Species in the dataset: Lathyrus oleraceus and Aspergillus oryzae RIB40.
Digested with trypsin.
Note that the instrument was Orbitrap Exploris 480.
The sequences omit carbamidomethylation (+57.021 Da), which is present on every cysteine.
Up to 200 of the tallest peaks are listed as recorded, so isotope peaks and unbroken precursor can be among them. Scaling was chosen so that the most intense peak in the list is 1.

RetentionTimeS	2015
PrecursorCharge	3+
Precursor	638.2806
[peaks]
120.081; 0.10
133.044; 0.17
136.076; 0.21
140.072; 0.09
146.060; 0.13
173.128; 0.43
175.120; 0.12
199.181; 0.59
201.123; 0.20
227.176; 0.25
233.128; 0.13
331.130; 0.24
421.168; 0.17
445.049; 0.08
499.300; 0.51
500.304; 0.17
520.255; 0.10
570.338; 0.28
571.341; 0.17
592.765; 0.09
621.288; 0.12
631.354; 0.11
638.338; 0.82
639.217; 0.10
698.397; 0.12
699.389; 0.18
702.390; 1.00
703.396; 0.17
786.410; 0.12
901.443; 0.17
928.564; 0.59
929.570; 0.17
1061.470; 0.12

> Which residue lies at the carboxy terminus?
Residue: arginine (R).

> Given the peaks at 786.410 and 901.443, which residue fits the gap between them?
The observed gap, 115.033, agrees with the residue mass of aspartate (D), 115.027.

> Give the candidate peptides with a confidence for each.
TVGSSCPYCDSQ[+0.9840]APQVR
Certainty: fairly high, 85%

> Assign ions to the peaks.
133.044 [imm(C(cam))], 136.076 [imm(Y)], 173.128 [a2], 175.120 [y1], 201.123 [b2], 499.300 [y4], 500.304 [y4 isotope], 570.338 [y5], 571.341 [y5 isotope], 699.389 [y6], 786.410 [y7], 901.443 [y8], 1061.470 [y9]

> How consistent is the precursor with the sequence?
Calculated m/z: 638.2770; error: +5.7 ppm.

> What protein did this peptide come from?
Glucoamylase (glaA, P36914, Aspergillus oryzae), residues 231 to 247.

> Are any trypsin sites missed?
No, none.

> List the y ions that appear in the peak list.
y1, y4, y5, y6, y7, y8 and y9.